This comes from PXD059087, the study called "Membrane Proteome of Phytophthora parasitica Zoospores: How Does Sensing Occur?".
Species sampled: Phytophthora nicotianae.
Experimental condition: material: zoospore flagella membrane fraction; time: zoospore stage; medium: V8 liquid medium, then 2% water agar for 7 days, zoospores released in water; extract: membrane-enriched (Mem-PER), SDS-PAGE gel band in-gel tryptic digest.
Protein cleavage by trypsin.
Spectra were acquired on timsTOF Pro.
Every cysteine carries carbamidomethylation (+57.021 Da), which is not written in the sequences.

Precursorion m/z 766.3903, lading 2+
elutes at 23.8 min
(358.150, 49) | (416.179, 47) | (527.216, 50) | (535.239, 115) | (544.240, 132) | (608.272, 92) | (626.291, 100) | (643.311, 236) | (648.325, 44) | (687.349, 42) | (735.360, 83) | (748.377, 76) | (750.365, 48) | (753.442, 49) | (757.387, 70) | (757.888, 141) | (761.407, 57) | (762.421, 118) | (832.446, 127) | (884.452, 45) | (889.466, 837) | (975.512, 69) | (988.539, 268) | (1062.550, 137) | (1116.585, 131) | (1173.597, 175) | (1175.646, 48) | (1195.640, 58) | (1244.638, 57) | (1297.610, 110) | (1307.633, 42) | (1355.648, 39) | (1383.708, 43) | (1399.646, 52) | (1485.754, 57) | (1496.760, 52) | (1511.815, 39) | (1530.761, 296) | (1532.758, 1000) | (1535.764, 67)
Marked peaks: {"y5": 535.239, "y6": 648.325, "y7": 761.407, "y8": 832.446, "y9": 889.466, "y10": 988.539, "y11": 1116.585, "y12": 1173.597, "y13": 1244.638, "y14²⁺": 687.349, "b5": 416.179, "b6": 544.240, "b7": 643.311, "b10": 884.452, "b6-NH3": 527.216, "precursor-H2O²⁺": 757.387}
Matches:
  GTEAGQVGALIDEGSK [99%]
Formula: C63H106N18O26
Theoretical neutral mass: 1530.7526 Da
Matched intensity: 46%
Bond coverage: 10 of 15
Observed mass: 1530.766 Da